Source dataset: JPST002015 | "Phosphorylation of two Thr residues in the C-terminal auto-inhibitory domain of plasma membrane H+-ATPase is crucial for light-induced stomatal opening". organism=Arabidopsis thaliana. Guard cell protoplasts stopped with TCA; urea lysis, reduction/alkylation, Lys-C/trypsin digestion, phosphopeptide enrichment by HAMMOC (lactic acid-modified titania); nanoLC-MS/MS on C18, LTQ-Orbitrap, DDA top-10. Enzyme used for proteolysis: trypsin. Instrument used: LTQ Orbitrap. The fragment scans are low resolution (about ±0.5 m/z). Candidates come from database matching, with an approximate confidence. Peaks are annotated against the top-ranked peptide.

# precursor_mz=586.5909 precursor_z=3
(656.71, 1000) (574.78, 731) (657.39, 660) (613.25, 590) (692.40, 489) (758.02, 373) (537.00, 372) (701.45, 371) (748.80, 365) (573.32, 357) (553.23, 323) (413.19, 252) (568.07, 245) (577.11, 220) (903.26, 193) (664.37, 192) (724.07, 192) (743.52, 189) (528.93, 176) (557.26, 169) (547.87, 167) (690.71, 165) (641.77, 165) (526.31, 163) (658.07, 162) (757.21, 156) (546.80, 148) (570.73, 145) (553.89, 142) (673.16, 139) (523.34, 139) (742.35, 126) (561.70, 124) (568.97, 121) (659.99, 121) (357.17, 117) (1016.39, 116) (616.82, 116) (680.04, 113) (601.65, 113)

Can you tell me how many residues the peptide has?
Length: 16 residues.

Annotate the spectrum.
y3+ +S(+79.97)AR 413.19
y4+ +I 526.31
y5+ +S 613.25
y6+ +E 742.35
y12++ 701.45
y13++ +L 758.02
b4+ 357.17
b9+ 903.26
b10+ +L 1016.39
b11++ +E 573.32
b12++ +S 616.82
b13-H2O++ 664.37
b15-H3PO4++ 743.52

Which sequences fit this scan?
DGALTSNDELESIS(+79.97)AR
Est. probability: 0.95

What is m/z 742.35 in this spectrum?
The ion y6+ gives the peak at m/z 742.35; it corresponds to the last 6 residues (ESISAR), charge 1+.

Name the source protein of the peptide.
Histone acetyltransferase GCN5 (HAG1, Q9AR19), residues 71 to 86 (other genes whose proteins hold it: 1).